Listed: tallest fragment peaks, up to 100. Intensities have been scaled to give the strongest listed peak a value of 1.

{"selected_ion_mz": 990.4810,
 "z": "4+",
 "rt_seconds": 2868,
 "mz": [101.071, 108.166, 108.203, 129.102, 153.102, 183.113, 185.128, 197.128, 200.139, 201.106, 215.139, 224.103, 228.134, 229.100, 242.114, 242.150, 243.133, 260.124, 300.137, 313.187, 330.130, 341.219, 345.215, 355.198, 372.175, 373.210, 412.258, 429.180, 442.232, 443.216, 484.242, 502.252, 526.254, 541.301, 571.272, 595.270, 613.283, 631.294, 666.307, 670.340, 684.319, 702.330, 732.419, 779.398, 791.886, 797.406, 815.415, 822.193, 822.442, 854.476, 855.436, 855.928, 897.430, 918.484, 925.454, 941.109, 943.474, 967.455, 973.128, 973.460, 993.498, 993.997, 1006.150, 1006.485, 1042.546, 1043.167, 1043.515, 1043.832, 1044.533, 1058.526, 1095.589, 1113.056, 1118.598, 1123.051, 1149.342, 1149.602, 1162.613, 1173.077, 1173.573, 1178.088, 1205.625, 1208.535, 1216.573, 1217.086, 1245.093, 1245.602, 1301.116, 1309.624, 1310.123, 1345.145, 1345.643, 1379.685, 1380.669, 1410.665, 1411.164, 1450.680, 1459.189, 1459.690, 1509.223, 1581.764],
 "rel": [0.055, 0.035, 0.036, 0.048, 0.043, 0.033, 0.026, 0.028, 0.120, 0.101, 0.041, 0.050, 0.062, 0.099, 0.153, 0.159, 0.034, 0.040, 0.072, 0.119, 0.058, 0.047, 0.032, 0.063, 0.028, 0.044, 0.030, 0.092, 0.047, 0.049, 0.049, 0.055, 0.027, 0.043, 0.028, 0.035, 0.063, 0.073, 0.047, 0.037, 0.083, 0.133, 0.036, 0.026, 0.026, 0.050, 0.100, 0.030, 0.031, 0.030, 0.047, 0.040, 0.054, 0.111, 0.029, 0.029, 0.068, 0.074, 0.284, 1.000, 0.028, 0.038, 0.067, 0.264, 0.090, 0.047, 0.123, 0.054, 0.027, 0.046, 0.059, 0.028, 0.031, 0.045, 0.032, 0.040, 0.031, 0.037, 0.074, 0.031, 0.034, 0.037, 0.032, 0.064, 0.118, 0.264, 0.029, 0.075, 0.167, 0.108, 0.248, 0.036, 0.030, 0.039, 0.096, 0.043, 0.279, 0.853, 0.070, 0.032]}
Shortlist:
1. ASTLEEALQVPMAEGSTEEYIKAMC(pam)SSIGENMALRK [90%]
Chemical formula: C166H276N44O59S4 | Theoretical neutral mass: 3957.8832 Da | Error: +2.9 ppm | Intensity explained: 60% | Backbone bonds with an ion: 22 of 35 | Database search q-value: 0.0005 | From protein: Elongation factor Ts (tsf, B2UPX5) | Location: 107-142 | Organism: Akkermansia muciniphila
Fragment ions:
101.071  immonium Q
129.102  y1-H2O
200.139  y3-NH3^2
242.114  b3-H2O
260.124  b3
300.137  int. PMA
313.187  int. ALQ
330.130  int. EEA
341.219  int. LQV
345.215  a4
355.198  b4-H2O
372.175  int. LEE
373.210  b4
412.258  int. ALQV
429.180  int. PMAE
442.232  int. EALQ
443.216  int. LEEA
484.242  b5-H2O
502.252  b5
613.283  b6-H2O
631.294  b6
684.319  b7-H2O
702.330  b7
732.419  y6
797.406  b8-H2O
815.415  b8
855.436  y15^2
918.484  y8
925.454  b9-H2O
943.474  b9
973.128  y26^3
993.498  y17^2
993.997  y17^2 iso1
1006.150  y27^3
1042.546  b10
1118.598  y10
1173.077  y20^2
1173.573  y20^2 iso1
1205.625  y11
1216.573  y21^2
1245.093  y22^2
1245.602  y22^2 iso1
1301.116  y23-NH3^2
1309.624  y23^2
1310.123  y23^2 iso1
1345.145  y24^2
1345.643  y24^2 iso1
1379.685  y12
1410.665  y25^2
1411.164  y25^2 iso1
1450.680  y26-NH3^2
1459.189  y26^2
1459.690  y26^2 iso1
1581.764  y14

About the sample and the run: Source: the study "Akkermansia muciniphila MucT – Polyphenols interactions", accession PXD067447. Species: Akkermansia muciniphila ATCC BAA-835. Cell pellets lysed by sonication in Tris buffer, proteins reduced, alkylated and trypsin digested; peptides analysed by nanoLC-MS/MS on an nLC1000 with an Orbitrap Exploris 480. Experimental condition: strain: MucT (ATCC BAA-835); material: cells; medium: basal medium; treatment: vehicle control; time: 12 h. Protease for the digest: trypsin. Spectra were recorded on Orbitrap Exploris 480 using HCD fragmentation.